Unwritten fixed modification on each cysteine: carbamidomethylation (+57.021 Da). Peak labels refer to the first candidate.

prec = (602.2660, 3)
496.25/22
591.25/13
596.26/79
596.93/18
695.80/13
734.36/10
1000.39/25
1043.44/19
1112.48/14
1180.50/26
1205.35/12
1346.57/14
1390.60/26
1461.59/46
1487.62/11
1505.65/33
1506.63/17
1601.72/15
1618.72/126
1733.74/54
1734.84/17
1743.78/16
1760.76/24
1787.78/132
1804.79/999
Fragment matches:
y4: 496.25
p-H2O 3+: 596.26
y12 2+: 695.80
y6: 734.36
b9: 1000.39
y9: 1043.44
y12: 1390.60
y13-H2O: 1487.62
y13: 1505.65
y14: 1618.72
y15: 1733.74
p: 1804.79
Putative peptide: ADIDYALAEAHTTYGR, carrying a calcium ion in place of two protons (+37.947 Da) at an undetermined site (prob. 0.90)
From protein: Small ribosomal subunit protein uS3 (rpsC, A5FMZ4)
Residues: 179-194

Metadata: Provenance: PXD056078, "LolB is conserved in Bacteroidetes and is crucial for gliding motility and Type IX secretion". The material is from Flavobacterium johnsoniae. Digestion was done with trypsin. The mass spectrometer used for acquisition was timsTOF Pro.